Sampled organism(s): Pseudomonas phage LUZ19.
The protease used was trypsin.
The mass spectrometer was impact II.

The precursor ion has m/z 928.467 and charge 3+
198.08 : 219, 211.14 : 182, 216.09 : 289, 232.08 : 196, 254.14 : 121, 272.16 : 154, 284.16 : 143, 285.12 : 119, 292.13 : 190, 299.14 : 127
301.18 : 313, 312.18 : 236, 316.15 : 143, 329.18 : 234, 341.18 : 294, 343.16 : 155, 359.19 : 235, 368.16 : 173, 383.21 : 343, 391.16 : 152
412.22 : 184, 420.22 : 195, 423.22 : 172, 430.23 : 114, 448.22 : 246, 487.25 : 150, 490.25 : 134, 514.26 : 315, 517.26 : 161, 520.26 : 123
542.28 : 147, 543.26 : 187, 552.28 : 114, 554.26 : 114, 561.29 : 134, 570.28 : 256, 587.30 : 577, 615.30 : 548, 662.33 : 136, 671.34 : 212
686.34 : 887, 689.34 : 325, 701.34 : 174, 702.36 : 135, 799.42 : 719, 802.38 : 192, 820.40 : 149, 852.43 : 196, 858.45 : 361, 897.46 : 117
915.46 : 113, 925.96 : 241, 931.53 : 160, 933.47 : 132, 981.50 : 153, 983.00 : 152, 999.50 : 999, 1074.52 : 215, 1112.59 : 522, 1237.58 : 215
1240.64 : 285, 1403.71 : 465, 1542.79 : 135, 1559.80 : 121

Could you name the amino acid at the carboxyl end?
Arginine [R].

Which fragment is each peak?
312.18 (y2 +HR); 383.21 (y3 +A); 514.26 (y4 +M); 615.30 (y5 +T); 686.34 (y6 +A); 799.42 (y7 +L); 999.50 (y9 +AE); 1112.59 (y10 +L); 1240.64 (y11 +Q); 1403.71 (y12 +Y); 702.36 (y12++); 1559.80 (y14 +GV); 897.46 (y16++ +FS); 925.96 (y17++ +G); 329.18 (b4); 430.23 (b5 +T); 517.26 (b6 +S); 689.34 (b8 +AT); 933.47 (b10 +ML); 981.50 (y9-H2O); 1542.79 (y14-NH3); 198.08 (b3-H2O); 412.22 (b5-H2O); 570.28 (b7-H2O); 671.34 (b8-H2O); 802.38 (b9-H2O); 915.46 (b10-H2O); 301.18 (a4); 292.13 (internal YQ); 359.19 (internal SGLT); 391.16 (internal SATM); 448.22 (internal GVYQ)

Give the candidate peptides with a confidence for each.
ASGLTSATMLGFSGVYQLAELATMAHR (0.99)

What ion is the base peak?
m/z: 999.50 | Ion: y9 | Description: the last 9 residues (AELATMAHR), charge 1+

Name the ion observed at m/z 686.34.
It is y6 at m/z 686.34: the last 6 residues (ATMAHR), charge 1+.

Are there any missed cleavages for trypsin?
Zero missed sites.

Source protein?
Internal virion protein (gp37, A9J7C5), residues 972 to 998.